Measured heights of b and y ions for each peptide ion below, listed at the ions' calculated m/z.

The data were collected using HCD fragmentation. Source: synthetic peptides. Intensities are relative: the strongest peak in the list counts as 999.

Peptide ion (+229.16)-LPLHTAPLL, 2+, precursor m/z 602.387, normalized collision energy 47
(132.102 20) (y1)
(245.186 140) (y2)
(342.239 90) (y3)
(343.254 869) (b1)
(345.729 220) (b4²⁺)
(396.252 100) (b5²⁺)
(431.771 20) (b6²⁺)
(440.307 290) (b2)
(553.391 999) (b3)
(690.450 70) (b4)
(791.498 20) (b5)

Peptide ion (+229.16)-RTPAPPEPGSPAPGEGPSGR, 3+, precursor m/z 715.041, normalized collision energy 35
(175.119 60) (y1)
(232.140 20) (y2)
(244.163 20) (b2²⁺)
(328.208 150) (b4²⁺)
(376.734 450) (b5²⁺)
(378.685 519) (y8²⁺)
(386.271 70) (b1)
(414.204 50) (y9²⁺)
(416.225 60) (y4)
(425.261 230) (b6²⁺)
(462.730 100) (y10²⁺)
(473.247 460) (y5)
(487.319 40) (b2)
(489.782 849) (b7²⁺)
(506.246 40) (y11²⁺)
(538.309 130) (b8²⁺)
(566.819 230) (b9²⁺)
(583.283 180) (y13²⁺)
(584.372 20) (b3)
(602.289 50) (y6)
(610.335 340) (b10²⁺)
(655.409 300) (b4)
(658.862 60) (b11²⁺)
(659.311 180) (y7)
(694.380 290) (b12²⁺)
(696.331 70) (y15²⁺)
(744.857 240) (y16²⁺)
(752.462 20) (b5)
(756.363 999) (y8)
(771.417 40) (b14²⁺)
(827.401 200) (y9)
(835.939 110) (b15²⁺)
(849.514 20) (b6)
(864.449 50) (b16²⁺)
(924.453 789) (y10)
(956.492 10) (b18²⁺)
(978.557 549) (b7)
(1011.485 130) (y11)
(1068.507 230) (y12)
(1132.631 50) (b9)
(1165.560 829) (y13)
(1219.663 120) (b10)
(1294.602 70) (y14)
(1387.753 60) (b12)
(1391.655 140) (y15)
(1488.708 50) (y16)

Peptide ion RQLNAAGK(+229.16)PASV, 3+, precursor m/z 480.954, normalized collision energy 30
(118.086 20) (y1)
(205.118 60) (y2)
(256.651 40) (b4²⁺)
(292.169 50) (b5²⁺)
(356.198 20) (b7²⁺)
(373.208 160) (y4)
(398.251 20) (b3)
(512.294 60) (b4)
(534.827 999) (b8²⁺)
(583.331 120) (b5)
(618.872 130) (b10²⁺)
(654.368 20) (b6)
(662.388 50) (b11²⁺)
(711.390 10) (b7)
(787.488 90) (y6)
(858.525 10) (y7)

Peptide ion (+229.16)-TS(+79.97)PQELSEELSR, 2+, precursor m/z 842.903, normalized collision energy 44
(175.119 999) (y1)
(262.151 230) (y2)
(331.218 619) (b1)
(375.235 490) (y3)
(498.216 70) (b2)
(504.278 410) (y4)
(633.320 80) (y5)
(720.352 190) (y6)
(723.328 60) (b4)
(833.436 260) (y7)
(852.370 60) (b5)
(962.479 80) (y8)
(1090.537 40) (y9)
(1187.590 300) (y10)

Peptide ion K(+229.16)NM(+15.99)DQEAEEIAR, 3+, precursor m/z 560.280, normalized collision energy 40
(175.119 569) (y1)
(246.156 220) (y2)
(310.175 150) (b3²⁺)
(359.240 240) (y3)
(367.689 60) (b4²⁺)
(472.308 999) (b2)
(488.283 330) (y4)
(617.325 380) (y5)
(619.344 50) (b3)
(688.362 739) (y6)
(717.343 20) (b10²⁺)
(734.370 90) (b4)
(752.861 20) (b11²⁺)
(817.405 470) (y7)
(945.464 140) (y8)
(1060.491 130) (y9)